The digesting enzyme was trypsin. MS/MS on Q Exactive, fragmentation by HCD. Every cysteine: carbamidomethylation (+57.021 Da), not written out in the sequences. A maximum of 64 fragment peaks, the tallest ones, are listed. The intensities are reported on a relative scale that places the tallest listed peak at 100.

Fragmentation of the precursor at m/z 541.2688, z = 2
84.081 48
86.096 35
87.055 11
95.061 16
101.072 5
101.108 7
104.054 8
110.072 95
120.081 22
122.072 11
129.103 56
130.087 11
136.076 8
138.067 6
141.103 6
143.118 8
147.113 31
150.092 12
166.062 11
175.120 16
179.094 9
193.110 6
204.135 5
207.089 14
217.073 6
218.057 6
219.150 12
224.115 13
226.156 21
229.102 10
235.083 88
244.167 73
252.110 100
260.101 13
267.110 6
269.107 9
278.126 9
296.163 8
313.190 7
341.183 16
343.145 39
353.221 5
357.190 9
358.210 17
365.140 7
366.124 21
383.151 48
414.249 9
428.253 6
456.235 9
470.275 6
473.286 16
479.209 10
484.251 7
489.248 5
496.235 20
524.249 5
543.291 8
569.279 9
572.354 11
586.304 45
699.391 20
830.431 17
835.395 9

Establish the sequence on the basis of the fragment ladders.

Precursor record: m/z 541.2688 | charge 2+ | neutral mass 1080.523 Da.

y ions read from the C-terminal end; the starting point is water plus a proton (19.018):
y1 147.113: +128.095 = K
y2 244.167: +97.054 = P
y3 358.210: +114.043 = N
y4 489.248: +131.038 = M
y5 586.304: +97.056 = P
y6 699.391: +113.087 = L/I
y7 830.431: +131.040 = M
From the final y ion to the full peptide (MH+): 251.10 = a gap (could be H + N, in either order)

b series, N-terminal end first, starting from the mass of a proton (1.007):
b2 252.110: +251.103 = a gap (could be H + N, in either order)
b3 383.151: +131.041 = M
b4 496.235: +113.084 = L/I

What the steps support is [251.103]MLPMNPK; they leave the rest open. I and L are not distinguished.

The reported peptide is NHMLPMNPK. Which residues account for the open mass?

NH accounts for the 251.103 gap (calc. 251.102).
The whole peptide comes to 1080.521 Da, against 1080.523 measured.

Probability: 99%
Fragment matches: 84.081 [Imm-K-NH3] | 86.096 [Imm-L/I] | 87.055 [a1] | 101.108 [Imm-K] | 104.054 [Imm-M] | 110.072 [Imm-H] | 129.103 [y1-H2O] | 130.087 [y1-NH3] | 147.113 [y1] | 224.115 [a2] | 226.156 [y2-H2O] | 229.102 [internal PM] | 235.083 [b2-NH3] | 244.167 [y2] | 252.110 [b2] | 269.107 [internal HM] | 341.183 [y3-NH3] | 343.145 [internal PMN] | 358.210 [y3] | 365.140 [b3-H2O] | 366.124 [b3-NH3] | 383.151 [b3] | 479.209 [b4-NH3] | 484.251 [y8 2+] | 489.248 [y4] | 496.235 [b4] | 569.279 [y5-NH3] | 586.304 [y5] | 699.391 [y6] | 830.431 [y7]